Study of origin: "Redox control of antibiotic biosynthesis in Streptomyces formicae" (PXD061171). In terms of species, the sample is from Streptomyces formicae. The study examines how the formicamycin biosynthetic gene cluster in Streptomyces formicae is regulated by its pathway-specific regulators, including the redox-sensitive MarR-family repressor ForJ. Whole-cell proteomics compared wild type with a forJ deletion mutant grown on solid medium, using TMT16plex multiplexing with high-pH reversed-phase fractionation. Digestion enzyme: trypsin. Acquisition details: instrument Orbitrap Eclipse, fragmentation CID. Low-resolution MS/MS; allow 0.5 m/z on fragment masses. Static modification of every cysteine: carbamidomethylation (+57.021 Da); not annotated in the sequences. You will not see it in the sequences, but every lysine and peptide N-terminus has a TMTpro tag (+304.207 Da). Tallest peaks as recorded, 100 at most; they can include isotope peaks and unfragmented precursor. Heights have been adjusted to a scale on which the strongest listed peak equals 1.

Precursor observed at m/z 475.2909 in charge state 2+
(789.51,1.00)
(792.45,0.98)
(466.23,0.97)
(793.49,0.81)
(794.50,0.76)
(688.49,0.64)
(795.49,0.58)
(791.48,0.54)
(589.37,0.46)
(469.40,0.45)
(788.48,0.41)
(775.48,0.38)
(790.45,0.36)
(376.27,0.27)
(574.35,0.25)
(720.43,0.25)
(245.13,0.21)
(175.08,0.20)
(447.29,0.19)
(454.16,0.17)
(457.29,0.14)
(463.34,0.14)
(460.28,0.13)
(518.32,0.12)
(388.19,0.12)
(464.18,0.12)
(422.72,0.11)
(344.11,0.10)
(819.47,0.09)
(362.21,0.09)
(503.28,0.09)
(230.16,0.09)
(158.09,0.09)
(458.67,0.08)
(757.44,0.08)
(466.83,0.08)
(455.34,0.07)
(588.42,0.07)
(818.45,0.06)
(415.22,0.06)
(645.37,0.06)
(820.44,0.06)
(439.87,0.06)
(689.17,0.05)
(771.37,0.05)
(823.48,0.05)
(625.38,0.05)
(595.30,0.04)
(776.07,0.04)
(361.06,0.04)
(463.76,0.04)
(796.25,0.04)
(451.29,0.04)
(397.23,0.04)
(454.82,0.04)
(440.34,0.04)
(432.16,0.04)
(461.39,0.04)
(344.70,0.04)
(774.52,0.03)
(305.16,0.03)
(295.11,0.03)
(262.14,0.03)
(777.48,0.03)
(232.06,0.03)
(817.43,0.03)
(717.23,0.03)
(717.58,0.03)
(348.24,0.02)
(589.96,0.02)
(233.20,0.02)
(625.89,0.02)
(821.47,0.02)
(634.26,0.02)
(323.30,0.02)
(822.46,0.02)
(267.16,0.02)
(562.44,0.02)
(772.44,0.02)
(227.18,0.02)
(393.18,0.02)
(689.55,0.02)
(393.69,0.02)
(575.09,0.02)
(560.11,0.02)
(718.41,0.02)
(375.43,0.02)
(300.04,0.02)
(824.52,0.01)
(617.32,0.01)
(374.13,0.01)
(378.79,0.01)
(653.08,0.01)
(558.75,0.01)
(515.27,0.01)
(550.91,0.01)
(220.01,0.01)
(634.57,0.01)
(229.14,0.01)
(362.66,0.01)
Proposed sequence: AAAAVSR
Probability correct: 99%
Next best: none close
Modifications: only the fixed ones
Molecular formula: C34[13C]7H73N11[15N]2O12
Theoretical neutral mass: 948.5677 Da
Mass error: -0.5 ppm
Explained intensity: 31%
Order not fixed by the main ion series: none
Assigned peaks: y1-NH3 = 158.09; y1 = 175.08; y2-NH3 = 245.13; y2 = 262.14; y3-NH3 = 344.11; a1 = 348.24; b1 = 376.27; y4-NH3 = 415.22; b2 = 447.29; prec-H2O²⁺ = 466.23; y5 = 503.28; b3 = 518.32; y6 = 574.35; b4 = 589.37; b5 = 688.49; b6-H2O = 757.44; b6 = 775.48